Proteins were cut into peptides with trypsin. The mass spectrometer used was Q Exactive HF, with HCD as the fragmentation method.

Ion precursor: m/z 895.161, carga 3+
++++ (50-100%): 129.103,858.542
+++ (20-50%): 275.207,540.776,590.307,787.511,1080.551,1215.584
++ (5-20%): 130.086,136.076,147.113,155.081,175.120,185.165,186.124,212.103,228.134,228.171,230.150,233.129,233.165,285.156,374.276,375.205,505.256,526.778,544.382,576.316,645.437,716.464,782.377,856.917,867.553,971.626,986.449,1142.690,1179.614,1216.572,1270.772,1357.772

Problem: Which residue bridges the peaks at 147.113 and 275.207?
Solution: The difference is 128.094, which corresponds to lysine (K), residue mass 128.095.

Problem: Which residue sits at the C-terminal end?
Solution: Lysine, written K.

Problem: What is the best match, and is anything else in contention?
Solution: TKEQASHLGGAVFSGAGNIAAATGLVKK 0.99

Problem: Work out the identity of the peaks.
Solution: y1+ (147.113); y2+ (275.207); y3+ (374.276); y5+ (544.382); y6+ (645.437); y7+ (716.464); y8+ (787.511); y9+ (858.542); y10+ (971.626); y12+ (1142.690); y15+ (1357.772); b2+ (230.150); b7+ (782.377); b10++ (505.256); b11+ (1080.551); b11++ (540.776); b12+ (1179.614); b12++ (590.307); b18++ (856.917); y1-H2O+ (129.103); y1-NH3+ (130.086); int(NI) (228.134); int(VK) (228.171); int(GNI) (285.156); int(GAVF) (375.205)

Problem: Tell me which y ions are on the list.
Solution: y1, y2, y3, y5, y6, y7, y8, y9, y10, y12 and y15.

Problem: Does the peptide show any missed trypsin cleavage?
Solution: The count is 2, after K2 and K27.

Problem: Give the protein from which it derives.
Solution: Beta-synuclein (SNCB, A0ABI7ZH18), residues 128 to 155.